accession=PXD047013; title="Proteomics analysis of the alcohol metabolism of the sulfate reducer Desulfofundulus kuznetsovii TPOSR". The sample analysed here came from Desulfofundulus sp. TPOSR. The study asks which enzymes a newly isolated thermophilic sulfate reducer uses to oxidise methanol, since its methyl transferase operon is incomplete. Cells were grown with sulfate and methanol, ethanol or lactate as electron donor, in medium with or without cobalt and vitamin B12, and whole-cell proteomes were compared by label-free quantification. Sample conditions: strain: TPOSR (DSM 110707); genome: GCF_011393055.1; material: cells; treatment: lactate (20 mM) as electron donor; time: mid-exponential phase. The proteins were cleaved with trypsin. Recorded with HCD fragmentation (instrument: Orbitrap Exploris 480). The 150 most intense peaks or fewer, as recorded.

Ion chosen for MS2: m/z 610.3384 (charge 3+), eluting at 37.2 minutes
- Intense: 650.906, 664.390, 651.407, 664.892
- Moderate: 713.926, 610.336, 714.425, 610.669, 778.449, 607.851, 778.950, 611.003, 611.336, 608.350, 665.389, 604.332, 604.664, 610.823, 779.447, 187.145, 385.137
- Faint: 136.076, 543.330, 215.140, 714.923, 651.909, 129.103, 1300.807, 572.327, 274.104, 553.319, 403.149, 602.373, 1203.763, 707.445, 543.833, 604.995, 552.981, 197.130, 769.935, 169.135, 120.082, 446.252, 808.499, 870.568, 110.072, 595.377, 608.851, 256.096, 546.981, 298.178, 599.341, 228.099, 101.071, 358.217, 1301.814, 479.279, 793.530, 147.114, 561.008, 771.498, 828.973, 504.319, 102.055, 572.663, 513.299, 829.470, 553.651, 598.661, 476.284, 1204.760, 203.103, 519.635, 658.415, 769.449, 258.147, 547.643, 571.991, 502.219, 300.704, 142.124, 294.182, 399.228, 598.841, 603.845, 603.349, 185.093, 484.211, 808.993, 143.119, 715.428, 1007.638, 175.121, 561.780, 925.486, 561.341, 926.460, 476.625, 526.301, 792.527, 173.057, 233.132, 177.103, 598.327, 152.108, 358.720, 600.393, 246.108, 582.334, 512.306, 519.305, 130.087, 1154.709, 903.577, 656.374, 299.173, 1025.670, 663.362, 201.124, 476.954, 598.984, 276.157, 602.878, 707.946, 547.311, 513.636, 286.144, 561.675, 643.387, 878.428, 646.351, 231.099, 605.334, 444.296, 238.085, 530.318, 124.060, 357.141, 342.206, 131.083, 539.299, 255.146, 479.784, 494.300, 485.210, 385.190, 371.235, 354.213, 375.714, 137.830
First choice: DGTEVIEKLEDRLVGR (probable, 90%)
Mods: none
Formula: C77H133N23O28
Calculated mass: 1827.9690 Da
Mass error: +13.3 ppm
Bonds covered: 12 of 15
Protein match: DNA-directed RNA polymerase subunit beta' (rpoC, A0A1M6LZ86)
Protein positions: 787-802
Neutral mass: 1827.993 Da
Annotated peaks:
* 102.055 = E immonium
* 173.057 = b2
* 175.121 = y1
* 246.108 = a3
* 256.096 = b3-H2O
* 274.104 = b3
* 300.704 = y5^2+
* 342.206 = internal EVI
* 358.217 = y6^2+
* 358.720 = y6^2+ iso1
* 385.137 = b4-H2O
* 403.149 = b4
* 444.296 = y4
* 479.279 = y8^2+
* 479.784 = y8^2+ iso1
* 484.211 = b5-H2O
* 485.210 = b5-H2O iso1
* 502.219 = b5
* 519.305 = y13^3+
* 519.635 = y13^3+ iso1
* 543.330 = y9^2+
* 543.833 = y9^2+ iso1
* 552.981 = y14^3+
* 553.319 = y14^3+ iso1
* 553.651 = y14^3+ iso2
* 571.991 = y15^3+
* 598.841 = y10-H2O^2+
* 599.341 = y10-NH3^2+
* 600.393 = y5
* 604.332 = prec-H2O^3+
* 604.664 = prec-H2O^3+ iso1
* 604.995 = prec-H2O^3+ iso2
* 605.334 = prec-H2O^3+ iso3
* 607.851 = y10^2+
* 608.350 = y10^2+ iso1
* 608.851 = y10^2+ iso2
* 610.336 = prec^3+
* 610.669 = prec^3+ iso1
* 611.003 = prec^3+ iso2
* 611.336 = prec^3+ iso3
* 664.390 = y11^2+
* 664.892 = y11^2+ iso1
* 665.389 = y11^2+ iso2
* 713.926 = y12^2+
* 714.425 = y12^2+ iso1
* 714.923 = y12^2+ iso2
* 715.428 = y12^2+ iso3
* 769.449 = y13-H2O^2+
* 769.935 = y13-NH3^2+
* 778.449 = y13^2+
* 778.950 = y13^2+ iso1
* 779.447 = y13^2+ iso2
* 828.973 = y14^2+
* 829.470 = y14^2+ iso1
Likely also present: LTTTLPPVHVIIVGLEK [z=3] - y1 147.114, b2 215.140, y2 276.157, b5 530.318, y6 658.415, y7 771.498, y8 870.568, y9 1007.638, y12 1300.807